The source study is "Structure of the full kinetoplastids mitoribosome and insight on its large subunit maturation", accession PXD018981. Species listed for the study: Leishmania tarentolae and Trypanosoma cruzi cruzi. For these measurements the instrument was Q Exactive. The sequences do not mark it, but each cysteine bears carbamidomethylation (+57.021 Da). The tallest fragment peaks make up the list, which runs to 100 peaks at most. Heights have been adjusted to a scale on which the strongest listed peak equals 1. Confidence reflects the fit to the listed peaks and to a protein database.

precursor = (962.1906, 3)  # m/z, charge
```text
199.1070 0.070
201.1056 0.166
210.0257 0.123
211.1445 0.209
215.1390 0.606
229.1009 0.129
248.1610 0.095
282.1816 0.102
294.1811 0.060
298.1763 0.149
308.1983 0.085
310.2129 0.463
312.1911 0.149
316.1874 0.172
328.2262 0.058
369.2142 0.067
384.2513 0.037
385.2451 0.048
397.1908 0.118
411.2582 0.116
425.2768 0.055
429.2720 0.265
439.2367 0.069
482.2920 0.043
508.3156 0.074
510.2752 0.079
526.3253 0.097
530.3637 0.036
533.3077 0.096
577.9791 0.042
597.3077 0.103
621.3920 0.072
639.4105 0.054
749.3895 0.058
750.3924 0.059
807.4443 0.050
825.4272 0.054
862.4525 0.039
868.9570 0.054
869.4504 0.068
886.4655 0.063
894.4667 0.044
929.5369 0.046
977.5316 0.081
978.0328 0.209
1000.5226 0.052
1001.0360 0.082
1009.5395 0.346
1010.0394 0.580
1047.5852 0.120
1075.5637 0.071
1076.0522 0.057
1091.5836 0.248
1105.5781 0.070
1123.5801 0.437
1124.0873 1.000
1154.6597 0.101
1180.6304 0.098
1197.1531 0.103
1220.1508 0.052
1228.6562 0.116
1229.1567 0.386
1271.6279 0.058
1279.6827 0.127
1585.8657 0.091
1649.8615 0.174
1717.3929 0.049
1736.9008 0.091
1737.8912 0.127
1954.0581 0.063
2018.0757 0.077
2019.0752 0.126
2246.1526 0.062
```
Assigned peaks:
ion	m/z
y2 +TK	248.1610
y4 +WV	533.3077
y6 +SE	749.3895
y7 +I	862.4525
y9 +GK	1047.5852
y14	1649.8615
y14++	825.4272
y15 +S	1736.9008
y15++	868.9570
y18 +PAL	2018.0757
y18++	1009.5395
y20 +PM	2246.1526
y20++	1123.5801
y22++ +PI	1228.6562
b2 +LT	215.1390
b3 +I	328.2262
b4 +T	429.2720
b5 +P	526.3253
b6 +I	639.4105
y14-CH4SO	1585.8657
y18-CH4SO	1954.0581
y18-CH4SO++	977.5316
y18-H2O++	1000.5226
y18-NH3++	1001.0360
y20-CH4SO++	1091.5836
y22-NH3++	1220.1508
b3-H2O	310.2129
b4-H2O	411.2582
b5-H2O	508.3156
b6-H2O	621.3920
int PAL	282.1816
int ITP-H2O	294.1811
int LSP	298.1763
int PIP	308.1983
int ITP	312.1911
int TIT	316.1874
int PALS	369.2142
int PMPA	397.1908
int ITPI	425.2768
int PIPM	439.2367
int PMPAL	510.2752
int PMPALS	597.3077
y15++ isotope	869.4504
y18++ isotope	1010.0394
y20++ isotope	1124.0873
y15 isotope	1737.8912
y18 isotope	2019.0752
Sequence: LTITPIPMPALSPTM(ox)EKGKISEWVTK - 99%
Calculated monoisotopic mass: 2883.5490 Da
Error: +0.3 ppm
Share of listed intensity explained: 75%
Cleavages seen: 13 of 25
Measured neutral mass: 2883.550 Da
Order not fixed by the main ion series: L1-T2, P7-M8, P9-L11, P13-K17, G18-K19, S21-E22, W23-V24, T25-K26